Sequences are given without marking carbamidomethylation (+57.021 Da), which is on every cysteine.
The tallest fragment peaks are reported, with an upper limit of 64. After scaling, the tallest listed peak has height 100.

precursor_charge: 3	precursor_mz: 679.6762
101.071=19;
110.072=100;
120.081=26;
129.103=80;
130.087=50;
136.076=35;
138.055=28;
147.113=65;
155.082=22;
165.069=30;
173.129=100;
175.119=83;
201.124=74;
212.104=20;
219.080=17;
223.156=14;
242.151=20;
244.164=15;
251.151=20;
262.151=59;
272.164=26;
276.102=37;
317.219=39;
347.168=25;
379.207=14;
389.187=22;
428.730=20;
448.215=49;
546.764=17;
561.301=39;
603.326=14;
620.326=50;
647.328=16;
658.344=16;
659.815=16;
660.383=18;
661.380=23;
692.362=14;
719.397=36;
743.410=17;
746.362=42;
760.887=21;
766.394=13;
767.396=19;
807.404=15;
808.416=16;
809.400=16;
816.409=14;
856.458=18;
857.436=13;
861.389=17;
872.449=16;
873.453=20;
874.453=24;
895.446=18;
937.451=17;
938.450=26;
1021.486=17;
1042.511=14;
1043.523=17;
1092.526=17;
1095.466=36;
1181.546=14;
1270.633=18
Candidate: M(+15.99)QLQHLVEGEHVTSDGLK (prob. 0.99)
Modifications: oxidation on M1
Monoisotopic mass: 2035.9997 Da
Mass error: +3.5 ppm
Explained intensity: 41%
Bond coverage: 11 of 17
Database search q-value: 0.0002
Source protein: Unconventional myosin-Vc (MYO5C, Q9NQX4)
Protein's organism: Homo sapiens
Precursor neutral mass: 2036.007 Da
Order not fixed by the main ion series: M1-Q2, V7-E8, G9-E10, T13-D15, G16-L17
What each peak is:
ion	m/z
y1	147.11
y3	317.22
y6	620.33
y7	719.40
y8	856.46
y8(2+)	428.73
y10	1042.51
y12	1270.63
y13(2+)	692.36
y14(2+)	760.89
b2	276.10
b3	389.19
b6	767.40
b11(2+)	659.82
y1-18	129.10
y1-17	130.09
y15-17(2+)	816.41
y16-18(2+)	872.45
b2-64	212.10
b17-17(2+)	937.45
prec-64(3+)	658.34
int LQH	379.21
immonium Q	101.07
immonium H	110.07
y10+i	1043.52

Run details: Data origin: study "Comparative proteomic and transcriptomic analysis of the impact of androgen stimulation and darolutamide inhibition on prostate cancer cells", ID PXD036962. Derived from Homo sapiens. Sample details: strain: VCaP; material: prostate cancer cell line. Digested with trypsin. For these measurements the instrument was Q Exactive Plus and fragmentation was done by HCD.